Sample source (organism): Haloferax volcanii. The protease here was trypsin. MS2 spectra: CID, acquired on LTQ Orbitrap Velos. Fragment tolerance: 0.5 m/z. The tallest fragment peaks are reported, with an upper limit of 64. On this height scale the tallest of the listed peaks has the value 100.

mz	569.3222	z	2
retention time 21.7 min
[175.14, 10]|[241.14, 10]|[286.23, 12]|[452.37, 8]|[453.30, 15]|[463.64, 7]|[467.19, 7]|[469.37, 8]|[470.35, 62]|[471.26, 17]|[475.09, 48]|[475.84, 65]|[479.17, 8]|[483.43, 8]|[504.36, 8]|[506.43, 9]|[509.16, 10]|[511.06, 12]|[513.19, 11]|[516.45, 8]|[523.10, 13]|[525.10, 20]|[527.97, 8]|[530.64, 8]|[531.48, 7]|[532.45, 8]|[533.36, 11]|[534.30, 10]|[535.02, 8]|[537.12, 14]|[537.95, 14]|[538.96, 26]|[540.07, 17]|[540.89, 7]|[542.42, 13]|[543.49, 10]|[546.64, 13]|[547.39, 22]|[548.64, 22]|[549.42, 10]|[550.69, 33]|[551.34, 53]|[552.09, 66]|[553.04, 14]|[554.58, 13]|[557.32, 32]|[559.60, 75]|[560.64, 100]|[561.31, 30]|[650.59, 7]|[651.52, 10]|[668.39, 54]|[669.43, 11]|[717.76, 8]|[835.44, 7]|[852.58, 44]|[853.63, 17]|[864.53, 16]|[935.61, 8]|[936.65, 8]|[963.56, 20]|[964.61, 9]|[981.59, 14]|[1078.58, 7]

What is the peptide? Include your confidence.
REPVGEPVVR - 0.99

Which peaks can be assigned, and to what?
m/z 175.14: y1+
m/z 286.23: b2+
m/z 452.37: y4-H2O+
m/z 453.30: y4-NH3+
m/z 470.35: y4+
m/z 471.26: y4+ isotope
m/z 560.64: precursor-H2O++
m/z 668.39: b6+
m/z 669.43: b6+ isotope
m/z 835.44: y8-NH3+
m/z 852.58: y8+
m/z 853.63: y8+ isotope
m/z 864.53: b8+
m/z 935.61: a9+
m/z 963.56: b9+
m/z 964.61: b9+ isotope
m/z 981.59: y9+

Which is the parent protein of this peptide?
DUF7119 domain-containing protein (JK351_17270, A0A8T5CFI5), residues 17 to 26 (shared; other genes: 1).

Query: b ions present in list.
b2, b6, b8 and b9.

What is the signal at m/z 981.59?
m/z 981.59 corresponds to y9+, i.e. the last 9 residues (EPVGEPVVR), charge 1+.